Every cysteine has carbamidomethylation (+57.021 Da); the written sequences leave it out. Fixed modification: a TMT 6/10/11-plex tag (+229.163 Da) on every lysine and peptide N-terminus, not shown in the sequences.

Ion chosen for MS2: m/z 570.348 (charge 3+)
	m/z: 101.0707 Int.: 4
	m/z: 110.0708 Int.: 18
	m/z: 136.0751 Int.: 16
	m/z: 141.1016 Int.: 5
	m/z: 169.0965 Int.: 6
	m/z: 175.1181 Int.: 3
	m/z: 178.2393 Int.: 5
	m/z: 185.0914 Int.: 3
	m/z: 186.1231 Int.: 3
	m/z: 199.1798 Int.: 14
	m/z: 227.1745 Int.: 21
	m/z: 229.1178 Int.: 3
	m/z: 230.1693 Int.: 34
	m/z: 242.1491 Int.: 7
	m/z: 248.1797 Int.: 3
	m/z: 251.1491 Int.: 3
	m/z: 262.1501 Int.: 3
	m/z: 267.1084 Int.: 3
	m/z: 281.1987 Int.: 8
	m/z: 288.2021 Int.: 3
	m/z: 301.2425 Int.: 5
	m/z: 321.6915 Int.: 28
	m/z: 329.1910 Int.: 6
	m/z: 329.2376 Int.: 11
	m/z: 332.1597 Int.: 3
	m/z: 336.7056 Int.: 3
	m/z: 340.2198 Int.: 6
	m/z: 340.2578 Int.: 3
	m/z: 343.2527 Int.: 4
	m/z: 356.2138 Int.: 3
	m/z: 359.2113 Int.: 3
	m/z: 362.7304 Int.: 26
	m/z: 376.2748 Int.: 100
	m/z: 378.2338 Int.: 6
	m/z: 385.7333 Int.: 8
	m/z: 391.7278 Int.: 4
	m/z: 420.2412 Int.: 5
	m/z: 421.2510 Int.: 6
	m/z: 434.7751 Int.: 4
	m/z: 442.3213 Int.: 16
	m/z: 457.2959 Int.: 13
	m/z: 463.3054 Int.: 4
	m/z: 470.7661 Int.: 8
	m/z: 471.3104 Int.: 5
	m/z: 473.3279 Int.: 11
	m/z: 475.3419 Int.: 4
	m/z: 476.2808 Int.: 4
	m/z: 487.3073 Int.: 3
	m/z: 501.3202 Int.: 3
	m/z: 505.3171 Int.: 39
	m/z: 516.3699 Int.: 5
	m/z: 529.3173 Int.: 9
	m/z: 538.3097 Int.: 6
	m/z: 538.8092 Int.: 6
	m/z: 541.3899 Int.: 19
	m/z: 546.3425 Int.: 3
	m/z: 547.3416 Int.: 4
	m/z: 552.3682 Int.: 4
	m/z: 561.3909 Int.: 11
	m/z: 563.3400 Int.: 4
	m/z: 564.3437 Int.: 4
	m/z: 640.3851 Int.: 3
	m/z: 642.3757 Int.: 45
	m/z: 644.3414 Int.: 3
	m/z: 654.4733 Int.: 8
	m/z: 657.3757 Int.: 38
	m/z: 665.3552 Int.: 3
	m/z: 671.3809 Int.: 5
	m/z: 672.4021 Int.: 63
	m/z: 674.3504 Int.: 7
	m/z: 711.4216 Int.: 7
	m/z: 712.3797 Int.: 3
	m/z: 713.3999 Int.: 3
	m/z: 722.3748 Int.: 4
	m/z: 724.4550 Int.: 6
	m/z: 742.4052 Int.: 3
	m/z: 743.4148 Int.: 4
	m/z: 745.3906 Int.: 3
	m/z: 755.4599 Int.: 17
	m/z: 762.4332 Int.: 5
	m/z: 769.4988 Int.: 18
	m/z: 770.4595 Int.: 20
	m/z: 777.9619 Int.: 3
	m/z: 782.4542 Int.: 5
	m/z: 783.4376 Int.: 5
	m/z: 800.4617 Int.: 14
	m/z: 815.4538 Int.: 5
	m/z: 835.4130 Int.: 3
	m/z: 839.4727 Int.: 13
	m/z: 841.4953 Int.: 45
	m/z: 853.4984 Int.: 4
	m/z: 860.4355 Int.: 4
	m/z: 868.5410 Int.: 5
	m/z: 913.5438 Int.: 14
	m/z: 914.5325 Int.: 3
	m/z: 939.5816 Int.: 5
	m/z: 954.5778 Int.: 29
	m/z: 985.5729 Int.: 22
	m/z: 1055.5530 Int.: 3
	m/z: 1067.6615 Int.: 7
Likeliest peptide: LGEQIAIIHEK
Assignment confidence: 99%
Explained intensity: 50%
Backbone bonds with an ion: 9 of 10
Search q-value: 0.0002
From protein: Utrophin (UTRN, A0ABI7X2K6)
Protein positions: 1924-1934
Residues the ladder does not order: G2-E3
Fragment ions:
- 376.2748: y1
- 505.3171: y2
- 642.3757: y3
- 321.6915: y3++
- 755.4599: y4
- 378.2338: y4++
- 868.5410: y5
- 434.7751: y5++
- 939.5816: y6
- 343.2527: b1
- 529.3173: b3
- 657.3757: b4
- 770.4595: b5
- 841.4953: b6
- 954.5778: b7
- 1067.6615: b8
- 487.3073: y2-H2O
- 501.3202: a3
- 564.3437: precursor-H2O+++
- 199.1798: internal II-CO
- 227.1745: internal II
- 242.1491: internal QI
- 251.1491: internal IH
- 267.1084: internal HE
- 101.0707: imm. Q
- 110.0708: imm. H
- 230.1693: whole tag

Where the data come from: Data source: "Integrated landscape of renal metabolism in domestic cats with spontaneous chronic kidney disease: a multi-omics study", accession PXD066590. Sampled organism(s): Felis catus. Recorded for this sample: material: kidney cortex. The digesting enzyme was trypsin. Instrument of acquisition: Orbitrap Fusion Lumos.